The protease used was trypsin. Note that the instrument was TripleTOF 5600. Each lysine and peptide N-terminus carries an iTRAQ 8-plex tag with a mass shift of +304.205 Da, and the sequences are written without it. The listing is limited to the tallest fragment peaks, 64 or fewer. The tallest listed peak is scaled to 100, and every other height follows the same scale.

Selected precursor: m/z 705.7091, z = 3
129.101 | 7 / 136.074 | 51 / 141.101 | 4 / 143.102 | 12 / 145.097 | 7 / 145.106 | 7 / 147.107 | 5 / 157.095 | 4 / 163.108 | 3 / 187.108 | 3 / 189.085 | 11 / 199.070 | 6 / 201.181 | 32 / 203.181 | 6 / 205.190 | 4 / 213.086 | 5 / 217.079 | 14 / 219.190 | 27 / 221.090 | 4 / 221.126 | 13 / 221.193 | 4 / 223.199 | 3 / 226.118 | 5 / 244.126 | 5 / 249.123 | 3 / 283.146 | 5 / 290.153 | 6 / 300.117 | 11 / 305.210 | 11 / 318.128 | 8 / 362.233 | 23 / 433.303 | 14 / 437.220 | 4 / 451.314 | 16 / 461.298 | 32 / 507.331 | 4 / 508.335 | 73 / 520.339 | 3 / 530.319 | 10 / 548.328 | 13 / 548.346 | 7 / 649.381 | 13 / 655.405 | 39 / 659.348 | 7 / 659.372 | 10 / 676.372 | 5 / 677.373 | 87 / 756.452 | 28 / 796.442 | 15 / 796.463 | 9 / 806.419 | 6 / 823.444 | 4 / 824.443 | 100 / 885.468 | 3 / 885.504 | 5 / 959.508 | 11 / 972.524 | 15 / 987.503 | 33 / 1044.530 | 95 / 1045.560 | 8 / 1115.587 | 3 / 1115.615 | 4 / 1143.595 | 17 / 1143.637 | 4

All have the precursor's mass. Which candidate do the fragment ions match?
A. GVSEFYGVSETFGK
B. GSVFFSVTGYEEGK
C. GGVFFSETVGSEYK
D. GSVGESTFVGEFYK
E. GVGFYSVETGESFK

A, sequence GVSEFYGVSETFGK. Compare the matched b and y ions: 14 for A, 4 for B, 2 for C, 3 for D and 5 for E.

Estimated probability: 99%
Peak identities:
int. GV-CO 129.101
Y immonium 136.074
int. GV 157.095
int. VS 187.108
int. SE-CO 189.085
int. SE-H2O 199.070
int. SE 217.079
int. YG 221.090
int. TF-CO 221.126
int. GVS-H2O 226.118
int. GVS 244.126
int. TF 249.123
int. SET-H2O 300.117
whole tag 305.210
int. SET 318.128
b1 362.233
a2 433.303
y1 451.314
b2 461.298
y2 508.335
a3 520.339
b3-H2O 530.319
b3 548.328
a4 649.381
y3 655.405
b4-H2O 659.372
b4 677.373
y4 756.452
a5 796.442
b5 824.443
y5 885.504
a6 959.508
y6 972.524
b6 987.503
b7 1044.530
b8 1143.595